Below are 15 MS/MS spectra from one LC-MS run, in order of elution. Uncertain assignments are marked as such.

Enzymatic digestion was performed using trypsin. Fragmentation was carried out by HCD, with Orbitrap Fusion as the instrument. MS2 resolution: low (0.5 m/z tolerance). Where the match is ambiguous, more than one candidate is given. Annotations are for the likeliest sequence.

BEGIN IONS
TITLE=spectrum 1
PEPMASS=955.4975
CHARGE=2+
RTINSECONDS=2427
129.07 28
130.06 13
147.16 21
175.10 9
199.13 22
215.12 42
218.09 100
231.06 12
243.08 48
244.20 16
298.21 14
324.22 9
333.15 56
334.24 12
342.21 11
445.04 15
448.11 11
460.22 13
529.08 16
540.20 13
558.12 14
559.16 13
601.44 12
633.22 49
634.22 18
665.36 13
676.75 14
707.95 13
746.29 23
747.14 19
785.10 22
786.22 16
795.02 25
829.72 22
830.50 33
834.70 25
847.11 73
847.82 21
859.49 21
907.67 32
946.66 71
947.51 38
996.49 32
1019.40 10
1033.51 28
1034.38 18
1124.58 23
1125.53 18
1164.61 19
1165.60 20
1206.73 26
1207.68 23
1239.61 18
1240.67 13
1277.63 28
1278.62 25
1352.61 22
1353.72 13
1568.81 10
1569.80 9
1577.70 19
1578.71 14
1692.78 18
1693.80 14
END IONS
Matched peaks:
y2 218.09
b15 2+ 847.11
parent-H2O 2+ 946.66
y3 333.15
y6 633.22
b2 243.08
a2 215.12
y9 996.49
y1-H2O 129.07
b9-H2O 1033.51
b11 1277.63
b11 M+1 1278.62
y7 746.29
y10 1124.58
y12 1352.61
y14 2+ 785.10
y1 147.16
y8 859.49
b10 1164.61
b14 1577.70
y10 M+1 1125.53
b15 1692.78
y6 M+1 634.22
y11 1239.61
b9-H2O M+1 1034.38
y12 2+ 676.75
b15 M+1 1693.80
b5 558.12
b14 M+1 1578.71
b5-H2O 540.20
y11 M+1 1240.67
y12 M+1 1353.72
b3 342.21
y4 448.11
y14 1568.81
b3-H2O 324.22
y14 M+1 1569.80
Candidate: EIVSELDKHIIGQDN(+0.98)AK
Match confidence: secure, 99%
Molecular formula: C82H136N22O30

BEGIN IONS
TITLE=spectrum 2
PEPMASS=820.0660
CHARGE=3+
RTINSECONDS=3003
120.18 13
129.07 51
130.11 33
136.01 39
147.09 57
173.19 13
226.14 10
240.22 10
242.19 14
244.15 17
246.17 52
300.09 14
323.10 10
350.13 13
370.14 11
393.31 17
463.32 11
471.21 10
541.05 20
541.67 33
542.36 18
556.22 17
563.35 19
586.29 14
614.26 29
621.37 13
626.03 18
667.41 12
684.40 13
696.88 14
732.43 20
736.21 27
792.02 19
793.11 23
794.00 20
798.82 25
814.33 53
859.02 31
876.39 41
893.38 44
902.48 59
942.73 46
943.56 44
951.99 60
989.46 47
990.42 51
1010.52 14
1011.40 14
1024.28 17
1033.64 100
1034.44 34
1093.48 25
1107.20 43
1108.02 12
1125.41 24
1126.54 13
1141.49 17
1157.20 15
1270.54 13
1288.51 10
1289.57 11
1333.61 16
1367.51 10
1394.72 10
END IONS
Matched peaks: nothing assigned
Candidate: unassigned

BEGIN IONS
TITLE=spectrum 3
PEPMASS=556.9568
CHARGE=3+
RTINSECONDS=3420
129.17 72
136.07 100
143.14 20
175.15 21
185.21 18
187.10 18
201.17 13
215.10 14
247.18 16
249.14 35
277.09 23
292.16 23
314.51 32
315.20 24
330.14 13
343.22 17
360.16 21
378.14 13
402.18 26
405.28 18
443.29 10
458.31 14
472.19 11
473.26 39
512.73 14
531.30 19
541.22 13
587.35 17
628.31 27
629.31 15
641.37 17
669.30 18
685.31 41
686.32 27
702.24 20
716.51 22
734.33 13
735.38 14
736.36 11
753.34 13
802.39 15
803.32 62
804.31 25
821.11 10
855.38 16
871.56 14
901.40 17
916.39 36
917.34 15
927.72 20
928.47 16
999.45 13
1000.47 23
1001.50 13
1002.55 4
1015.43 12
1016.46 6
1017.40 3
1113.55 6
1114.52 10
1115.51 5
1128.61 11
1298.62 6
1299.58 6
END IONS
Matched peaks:
b7 685.31
y4 402.18
y6 2+ or a4 315.20
y1 175.15
b14 2+ or y7-NH3 669.30
b4 or b7 2+ 343.22
b2 201.17
y15 2+ 734.33
b9 2+ 443.29
Candidate: EAAAGERAEPGNLAGVR at M+1
Match confidence: favoured, 65%

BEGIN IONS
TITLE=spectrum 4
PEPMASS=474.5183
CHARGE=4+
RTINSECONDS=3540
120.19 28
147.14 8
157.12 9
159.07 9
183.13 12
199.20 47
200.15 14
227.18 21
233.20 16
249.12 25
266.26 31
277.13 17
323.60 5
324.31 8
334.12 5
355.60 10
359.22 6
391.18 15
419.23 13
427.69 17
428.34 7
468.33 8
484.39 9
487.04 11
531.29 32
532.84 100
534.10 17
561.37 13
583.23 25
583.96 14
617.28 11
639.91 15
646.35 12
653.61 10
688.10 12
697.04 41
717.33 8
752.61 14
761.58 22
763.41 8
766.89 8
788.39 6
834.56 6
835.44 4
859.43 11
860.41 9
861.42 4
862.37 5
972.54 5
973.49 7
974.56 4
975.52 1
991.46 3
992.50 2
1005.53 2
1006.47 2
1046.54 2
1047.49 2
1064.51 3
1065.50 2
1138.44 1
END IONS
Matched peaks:
y9 2+ 532.84
a2 199.20
y12 2+ 697.04
y4 531.29
y4 2+ 266.26
Imm-F 120.19
y10 2+ 583.23
y13 2+ 761.58
b2 227.18
y7 2+ 427.69
y11 2+ 639.91
y13-H2O 2+ 752.61
y5 646.35
y12-H2O 2+ 688.10
b5 617.28
y9 3+ 355.60
y8 2+ 484.39
y1-H2O 157.12
y6 717.33
y6 2+ 359.22
y9 1064.51
y9-NH3 1047.49
y9 M+1 1065.50
Candidate: ILFENLTPLHAN(+0.98)SRLR
Match confidence: secure, 98%
Molecular formula: C85H139N25O24

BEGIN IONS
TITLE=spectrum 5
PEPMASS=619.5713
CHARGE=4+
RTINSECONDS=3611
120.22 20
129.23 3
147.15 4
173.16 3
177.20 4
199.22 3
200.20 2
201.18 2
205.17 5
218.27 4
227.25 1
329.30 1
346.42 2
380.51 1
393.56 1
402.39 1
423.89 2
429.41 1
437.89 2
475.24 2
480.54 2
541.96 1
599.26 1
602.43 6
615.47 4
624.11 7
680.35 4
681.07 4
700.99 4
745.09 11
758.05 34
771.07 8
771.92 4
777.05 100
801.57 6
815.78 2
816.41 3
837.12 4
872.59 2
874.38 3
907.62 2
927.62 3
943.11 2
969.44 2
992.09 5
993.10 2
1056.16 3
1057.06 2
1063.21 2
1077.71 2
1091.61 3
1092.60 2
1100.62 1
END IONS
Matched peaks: nothing assigned
Candidate: no confident match

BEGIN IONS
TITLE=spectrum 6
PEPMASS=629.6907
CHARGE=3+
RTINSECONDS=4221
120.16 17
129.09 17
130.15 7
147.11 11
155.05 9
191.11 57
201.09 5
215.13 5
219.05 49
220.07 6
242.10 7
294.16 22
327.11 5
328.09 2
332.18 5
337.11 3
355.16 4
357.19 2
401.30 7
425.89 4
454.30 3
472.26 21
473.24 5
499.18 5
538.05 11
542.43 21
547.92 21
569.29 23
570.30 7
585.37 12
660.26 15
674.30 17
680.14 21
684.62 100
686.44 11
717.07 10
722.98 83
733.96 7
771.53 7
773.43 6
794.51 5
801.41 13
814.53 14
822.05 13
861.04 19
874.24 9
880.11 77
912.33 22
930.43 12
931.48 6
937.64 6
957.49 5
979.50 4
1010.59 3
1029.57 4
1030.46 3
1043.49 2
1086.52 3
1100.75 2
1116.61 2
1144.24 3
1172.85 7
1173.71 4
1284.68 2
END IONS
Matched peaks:
y16 2+ 880.11
y4 472.26
b6 674.30
Imm-F 120.16
y7 801.41
y5 585.37
y8 930.43
y6 686.44
b7 771.53
y8 M+1 931.48
y3 2+ 201.09
y4 M+1 473.24
b9 957.49
y9 1029.57
y4-H2O 454.30
b10 1086.52
b3-H2O 357.19
y10 1116.61
b12-H2O 1284.68
Candidate: KVFVAEPSVEDTIAILR
Match confidence: secure, 99%
Molecular formula: C86H143N21O26

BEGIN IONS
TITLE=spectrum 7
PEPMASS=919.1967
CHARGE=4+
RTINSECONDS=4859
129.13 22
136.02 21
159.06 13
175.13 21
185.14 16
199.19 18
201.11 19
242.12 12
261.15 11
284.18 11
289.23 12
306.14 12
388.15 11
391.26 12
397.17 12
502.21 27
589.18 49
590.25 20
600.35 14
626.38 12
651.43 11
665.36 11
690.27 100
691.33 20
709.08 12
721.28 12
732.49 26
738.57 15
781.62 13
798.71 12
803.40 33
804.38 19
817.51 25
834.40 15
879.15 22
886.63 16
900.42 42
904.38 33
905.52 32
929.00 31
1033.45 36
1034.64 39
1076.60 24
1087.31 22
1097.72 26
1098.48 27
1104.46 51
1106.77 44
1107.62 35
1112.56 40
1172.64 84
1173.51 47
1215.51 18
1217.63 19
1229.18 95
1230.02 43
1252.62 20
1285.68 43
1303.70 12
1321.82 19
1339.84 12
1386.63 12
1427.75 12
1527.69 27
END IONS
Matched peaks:
y6 690.27
b24 2+ 1229.18
b23 2+ 1172.64
y10 1104.46
y5 589.18
b22 2+ 1106.77
b25 2+ 1285.68
b17 2+ 900.42
b20 2+ 1034.64
y9 1033.45
y8 904.38
y7 803.40
b18 2+ 929.00
y4 502.21
b3 2+ 129.13
Imm-Y 136.02
y1 175.13
y5 M+1 590.25
y6 M+1 691.33
y7 M+1 804.38
y11 1217.63
b22 3+ 738.57
y2 289.23
b13 1303.70
y3 388.15
Candidate: AKGGGDETFVQGRYEGFGPN(+0.98)GSMIIAETLTSNVNR
Match confidence: probable, 95%
Molecular formula: C157H245N45O55S

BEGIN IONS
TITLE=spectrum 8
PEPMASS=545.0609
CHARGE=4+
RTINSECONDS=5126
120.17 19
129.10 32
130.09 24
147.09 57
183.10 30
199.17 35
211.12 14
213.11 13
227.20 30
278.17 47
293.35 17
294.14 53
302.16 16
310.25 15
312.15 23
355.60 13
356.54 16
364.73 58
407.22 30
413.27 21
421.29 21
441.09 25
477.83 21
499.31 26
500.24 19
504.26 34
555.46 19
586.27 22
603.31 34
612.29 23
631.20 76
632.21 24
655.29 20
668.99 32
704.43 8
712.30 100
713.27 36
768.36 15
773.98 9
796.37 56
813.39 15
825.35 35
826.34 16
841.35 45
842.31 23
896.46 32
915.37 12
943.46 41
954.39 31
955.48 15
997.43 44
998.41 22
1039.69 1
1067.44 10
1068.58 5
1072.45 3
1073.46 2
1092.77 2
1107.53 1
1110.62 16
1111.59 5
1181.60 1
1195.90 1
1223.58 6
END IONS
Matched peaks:
y6 712.30
b6 631.20
b7 2+ 364.73
y2-H2O 294.14
b8 841.35
y9 997.43
y6 M+1 713.27
y7 825.35
y12 2+ 668.99
y8 896.46
b9 954.39
y9 2+ 499.31
y3 441.09
b6 M+1 632.21
b8 M+1 842.31
y2 312.15
y11 2+ 612.29
y9 M+1 998.41
b8 2+ 421.29
y7 2+ 413.27
b9 2+ 477.83
y5 655.29
y10 1110.62
y7 M+1 826.34
b9 M+1 955.48
b10 1067.44
y14 2+ 773.98
y11 1223.58
y10 M+1 1111.59
b10 M+1 1068.58
Candidate: (+42.01)-SANKGMPILLLTALGTIEHR
Match confidence: favoured, 80%

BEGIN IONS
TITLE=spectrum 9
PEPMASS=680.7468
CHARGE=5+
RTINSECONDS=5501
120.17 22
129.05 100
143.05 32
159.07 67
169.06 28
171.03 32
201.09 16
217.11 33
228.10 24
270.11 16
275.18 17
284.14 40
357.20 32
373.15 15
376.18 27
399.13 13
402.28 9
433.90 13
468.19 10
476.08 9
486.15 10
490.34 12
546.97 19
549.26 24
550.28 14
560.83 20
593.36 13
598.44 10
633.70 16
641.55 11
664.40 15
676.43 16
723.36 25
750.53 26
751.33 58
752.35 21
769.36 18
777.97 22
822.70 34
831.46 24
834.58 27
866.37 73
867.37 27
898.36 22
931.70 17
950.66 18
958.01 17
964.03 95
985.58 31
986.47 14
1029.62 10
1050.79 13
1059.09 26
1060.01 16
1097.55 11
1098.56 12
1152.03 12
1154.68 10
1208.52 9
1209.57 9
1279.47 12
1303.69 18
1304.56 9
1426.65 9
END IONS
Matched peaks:
y24 3+ 964.03
y7 866.37
Imm-W 159.07
y6 751.33
b3 284.14
b2 171.03
a2 143.05
y17 2+ 985.58
y6 2+ 376.18
y7 M+1 867.37
y18 2+ 1059.09
y4 549.26
y6 M+1 752.35
y22 2+ 1303.69
y23 3+ 931.70
y4 2+ 275.18
y5 664.40
y7 2+ 433.90
y11 1279.47
y8 2+ 490.34
y19 2+ 1152.03
b10 1097.55
y12 1426.65
y3 402.28
y10 1208.52
Candidate: LGIVKPWN(+0.98)STWFANTKEFADNLDSDFKVR
Match confidence: probable, 90%
Molecular formula: C157H231N39O46

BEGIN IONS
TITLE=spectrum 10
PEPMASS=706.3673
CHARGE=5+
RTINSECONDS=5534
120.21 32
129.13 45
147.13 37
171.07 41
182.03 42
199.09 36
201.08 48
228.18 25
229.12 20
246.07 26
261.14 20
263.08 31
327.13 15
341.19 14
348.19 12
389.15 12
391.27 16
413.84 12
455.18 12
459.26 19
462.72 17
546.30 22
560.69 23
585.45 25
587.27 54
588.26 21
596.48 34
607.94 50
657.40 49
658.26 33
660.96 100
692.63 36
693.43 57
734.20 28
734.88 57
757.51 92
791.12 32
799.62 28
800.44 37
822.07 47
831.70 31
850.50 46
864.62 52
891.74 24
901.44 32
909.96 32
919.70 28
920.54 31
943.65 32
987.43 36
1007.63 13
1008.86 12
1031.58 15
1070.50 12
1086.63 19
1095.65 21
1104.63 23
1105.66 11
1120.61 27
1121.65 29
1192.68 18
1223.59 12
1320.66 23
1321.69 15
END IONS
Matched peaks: nothing assigned
Candidate: no peptide assigned

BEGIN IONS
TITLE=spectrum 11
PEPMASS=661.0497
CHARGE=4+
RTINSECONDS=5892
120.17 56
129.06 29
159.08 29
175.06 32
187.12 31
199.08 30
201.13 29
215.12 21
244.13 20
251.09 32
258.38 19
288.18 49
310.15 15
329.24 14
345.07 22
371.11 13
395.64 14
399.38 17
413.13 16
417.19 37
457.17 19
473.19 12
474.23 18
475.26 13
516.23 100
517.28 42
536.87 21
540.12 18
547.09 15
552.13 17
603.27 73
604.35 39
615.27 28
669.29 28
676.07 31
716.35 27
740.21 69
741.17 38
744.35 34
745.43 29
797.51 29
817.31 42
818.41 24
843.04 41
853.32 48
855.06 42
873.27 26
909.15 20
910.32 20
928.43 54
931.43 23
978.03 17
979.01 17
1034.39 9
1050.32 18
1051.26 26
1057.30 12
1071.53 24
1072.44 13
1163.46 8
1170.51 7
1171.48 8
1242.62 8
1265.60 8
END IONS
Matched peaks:
y7 744.35
y1 175.06
a2 201.13
b8 797.51
y17 3+ 615.27
y4 457.17
b4 or b8 2+ 399.38
b3-H2O 310.15
y3 329.24
b20 2+ 1034.39
Candidate: DLVASVPDM(+15.99)QGDGEDNHVDGDKGPR at M+2
Match confidence: outside chance, 35%

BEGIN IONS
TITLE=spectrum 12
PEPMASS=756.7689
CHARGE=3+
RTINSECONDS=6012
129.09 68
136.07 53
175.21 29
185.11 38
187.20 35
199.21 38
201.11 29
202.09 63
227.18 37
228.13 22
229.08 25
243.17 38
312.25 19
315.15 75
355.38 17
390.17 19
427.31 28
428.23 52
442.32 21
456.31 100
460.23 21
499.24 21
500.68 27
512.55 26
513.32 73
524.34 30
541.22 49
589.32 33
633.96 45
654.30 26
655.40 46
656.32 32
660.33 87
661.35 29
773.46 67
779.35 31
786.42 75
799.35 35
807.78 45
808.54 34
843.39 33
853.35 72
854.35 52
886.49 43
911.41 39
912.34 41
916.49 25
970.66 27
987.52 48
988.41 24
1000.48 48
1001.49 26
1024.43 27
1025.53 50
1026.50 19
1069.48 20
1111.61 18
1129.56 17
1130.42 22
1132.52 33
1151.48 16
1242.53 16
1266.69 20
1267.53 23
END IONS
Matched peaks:
y6 660.33
b3 315.15
y7 773.46
b2 202.09
b4 428.23
b5 541.22
y9 987.52
y16 2+ 807.78
y8 886.49
y5 589.32
y15 2+ 779.35
b5-NH3 524.34
y1 175.21
y6 M+1 661.35
b6 654.30
y2-NH3 229.08
y9 M+1 988.41
y4 460.23
y4-H2O 442.32
Candidate: SNILLIGPTGSGK(+43.01)TLLAETLAR
Match confidence: probable, 90%
Molecular formula: C99H174N28O32

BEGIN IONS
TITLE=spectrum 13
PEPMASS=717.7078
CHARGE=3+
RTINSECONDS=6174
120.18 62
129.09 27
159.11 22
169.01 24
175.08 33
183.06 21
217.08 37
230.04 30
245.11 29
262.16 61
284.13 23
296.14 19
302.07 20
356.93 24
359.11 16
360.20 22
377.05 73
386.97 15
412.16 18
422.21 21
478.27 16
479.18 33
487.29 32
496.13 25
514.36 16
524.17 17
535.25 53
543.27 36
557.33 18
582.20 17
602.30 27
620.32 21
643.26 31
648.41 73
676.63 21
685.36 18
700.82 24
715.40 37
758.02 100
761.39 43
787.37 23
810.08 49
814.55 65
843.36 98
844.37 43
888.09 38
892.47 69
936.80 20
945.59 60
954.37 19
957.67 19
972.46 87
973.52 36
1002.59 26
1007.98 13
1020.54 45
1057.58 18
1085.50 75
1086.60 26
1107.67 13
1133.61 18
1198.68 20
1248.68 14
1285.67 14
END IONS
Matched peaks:
y14 2+ 758.02
y8 843.36
y9 972.46
y10 1085.50
b3 377.05
y15 2+ 814.55
b2 262.16
y17 2+ 945.59
y8 M+1 844.37
y16 2+ 888.09
y6 715.40
y10 2+ 543.27
y9 M+1 973.52
y1 175.08
y4 487.29
y12 2+ 643.26
b2-NH3 245.11
y5 602.30
y18 2+ 1002.59
y10 M+1 1086.60
a4 496.13
y13 2+ 700.82
y8 2+ 422.21
y11 1198.68
b4 524.17
b3-H2O 359.11
y12 1285.67
Candidate: FNN(+0.98)FINDSLLEGAIDALKR
Match confidence: probable, 90%
Molecular formula: C96H151N25O31

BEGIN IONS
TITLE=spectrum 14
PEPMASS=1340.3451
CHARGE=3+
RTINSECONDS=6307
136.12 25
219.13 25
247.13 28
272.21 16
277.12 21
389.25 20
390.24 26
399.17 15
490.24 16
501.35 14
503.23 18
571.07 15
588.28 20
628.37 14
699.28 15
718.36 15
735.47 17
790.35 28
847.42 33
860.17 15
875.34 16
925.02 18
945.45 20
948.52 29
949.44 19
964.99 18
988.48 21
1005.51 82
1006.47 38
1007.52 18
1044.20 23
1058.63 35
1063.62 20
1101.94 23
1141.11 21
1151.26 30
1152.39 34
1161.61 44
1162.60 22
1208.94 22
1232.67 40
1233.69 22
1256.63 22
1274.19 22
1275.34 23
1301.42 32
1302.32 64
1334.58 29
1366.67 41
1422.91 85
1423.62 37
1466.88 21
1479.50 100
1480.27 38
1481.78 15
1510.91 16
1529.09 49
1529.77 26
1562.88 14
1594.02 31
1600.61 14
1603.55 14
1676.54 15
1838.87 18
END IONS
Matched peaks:
y28 2+ 1479.50
y27 2+ 1422.91
y25 2+ 1302.32
y29 2+ 1529.09
y26 2+ 1366.67
y20 2+ 1058.63
y30 2+ 1594.02
y22 2+ 1151.26
parent-H2O 3+ 1334.58
b2 247.13
a2 219.13
y21 2+ or b21 2+ 1101.94
y23 2+ 1208.94
b9-NH3 945.45
b6-H2O 588.28
y8 875.34
y2 272.21
y4 490.24
Candidate: FVSTNGNLEVILEGEDVSGEIRTQ(+0.98)EVANAASQVAAFPR
Match confidence: uncertain, 45%
Close rivals: FVSTNGNLEVILEGEDVSGEIRTQEVAN(+0.98)AASQVAAFPR (outside chance, 5%)

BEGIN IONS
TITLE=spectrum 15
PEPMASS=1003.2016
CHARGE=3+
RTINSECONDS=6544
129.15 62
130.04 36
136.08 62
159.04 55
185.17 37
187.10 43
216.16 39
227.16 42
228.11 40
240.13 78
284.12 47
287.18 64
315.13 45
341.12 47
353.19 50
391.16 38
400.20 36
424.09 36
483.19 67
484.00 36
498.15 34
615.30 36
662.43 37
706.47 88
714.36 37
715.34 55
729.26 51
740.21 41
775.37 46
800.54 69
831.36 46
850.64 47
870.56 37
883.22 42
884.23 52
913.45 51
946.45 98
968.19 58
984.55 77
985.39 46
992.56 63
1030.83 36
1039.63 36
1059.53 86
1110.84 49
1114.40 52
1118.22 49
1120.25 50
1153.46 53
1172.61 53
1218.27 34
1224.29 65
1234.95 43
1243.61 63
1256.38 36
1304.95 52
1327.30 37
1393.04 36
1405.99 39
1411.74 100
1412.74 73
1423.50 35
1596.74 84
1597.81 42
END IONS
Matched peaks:
y13 1411.74
y8 946.45
y13 2+ 706.47
y9 1059.53
b15 1596.74
y18 2+ 984.55
y13 M+1 1412.74
b3 287.18
y11 1243.61
y10 1172.61
y24 2+ 1304.95
y7 831.36
b15 M+1 1597.81
b17 2+ 883.22
b2 216.16
y5 615.30
b4 400.20
Candidate: SQAIEGLVK(+43.01)ANDIDVPAALIDSEIDVLR
Match confidence: outside chance, 35%